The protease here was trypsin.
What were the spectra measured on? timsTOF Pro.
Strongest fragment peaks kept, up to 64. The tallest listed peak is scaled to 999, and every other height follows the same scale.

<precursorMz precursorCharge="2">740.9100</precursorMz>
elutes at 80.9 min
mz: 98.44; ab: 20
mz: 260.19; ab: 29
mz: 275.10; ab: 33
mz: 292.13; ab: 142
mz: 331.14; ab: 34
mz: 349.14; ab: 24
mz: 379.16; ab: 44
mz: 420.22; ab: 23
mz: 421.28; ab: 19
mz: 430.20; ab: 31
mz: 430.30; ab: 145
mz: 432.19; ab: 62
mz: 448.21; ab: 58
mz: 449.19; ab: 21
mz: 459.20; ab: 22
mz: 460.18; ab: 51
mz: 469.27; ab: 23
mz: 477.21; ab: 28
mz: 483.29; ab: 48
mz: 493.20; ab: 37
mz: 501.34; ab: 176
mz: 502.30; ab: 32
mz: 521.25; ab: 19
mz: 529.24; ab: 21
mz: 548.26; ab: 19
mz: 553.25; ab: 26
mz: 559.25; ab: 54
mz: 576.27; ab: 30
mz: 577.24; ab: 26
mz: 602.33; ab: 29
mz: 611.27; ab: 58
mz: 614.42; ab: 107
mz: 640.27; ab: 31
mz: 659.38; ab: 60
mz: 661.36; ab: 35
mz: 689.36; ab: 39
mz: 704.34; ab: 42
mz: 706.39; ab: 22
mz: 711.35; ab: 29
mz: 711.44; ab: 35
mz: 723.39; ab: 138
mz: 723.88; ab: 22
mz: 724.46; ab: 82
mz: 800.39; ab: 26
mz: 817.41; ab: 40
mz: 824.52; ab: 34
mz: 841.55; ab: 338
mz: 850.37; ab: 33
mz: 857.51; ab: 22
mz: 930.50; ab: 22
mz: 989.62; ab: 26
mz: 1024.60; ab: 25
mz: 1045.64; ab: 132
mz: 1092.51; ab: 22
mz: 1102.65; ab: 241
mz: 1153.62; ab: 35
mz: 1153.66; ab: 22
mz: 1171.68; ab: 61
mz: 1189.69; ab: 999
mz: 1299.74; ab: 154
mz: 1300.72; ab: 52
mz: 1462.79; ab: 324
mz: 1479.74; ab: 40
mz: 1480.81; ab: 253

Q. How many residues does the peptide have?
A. Residues: 14.

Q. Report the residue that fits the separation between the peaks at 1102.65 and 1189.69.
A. The separation is 87.04, consistent with serine (S) at residue mass 87.03.

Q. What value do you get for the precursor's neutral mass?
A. A neutral mass of 1479.805 Da follows from (m/z − 1.00728) × 2.

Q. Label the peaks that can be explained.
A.
- y2+ +LK, 260.19
- y4+ +GL, 430.30
- y5+ +A, 501.34
- y6+ +L, 614.42
- y8+ +VQ, 841.55
- y8++, 421.28
- y10+ +GF, 1045.64
- y11+ +G, 1102.65
- y12+ +S, 1189.69
- y13++ +Q, 659.38
- b2+ +YQ, 292.13
- b3+ +S, 379.16
- b5+ +GG, 493.20
- b6+ +F, 640.27
- y8-NH3+, 824.52
- y12-H2O+, 1171.68
- y13-H2O+, 1299.74
- y13-NH3+, 1300.72
- b2-NH3+, 275.10
- b8-NH3+, 850.37
- prec+, 1480.81

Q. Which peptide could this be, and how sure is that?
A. YQSGGFVQLAGLLK
Reliability: 99%
Other possibilities: -

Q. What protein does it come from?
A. Fish-egg lectin (P68512, Cyprinus carpio), residues 66 to 79; the same sequence is also encoded elsewhere (other genes: 2).

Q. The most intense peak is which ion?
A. The identity of the m/z 1189.69 peak is y12+: the last 12 residues (SGGFVQLAGLLK), charge 1+.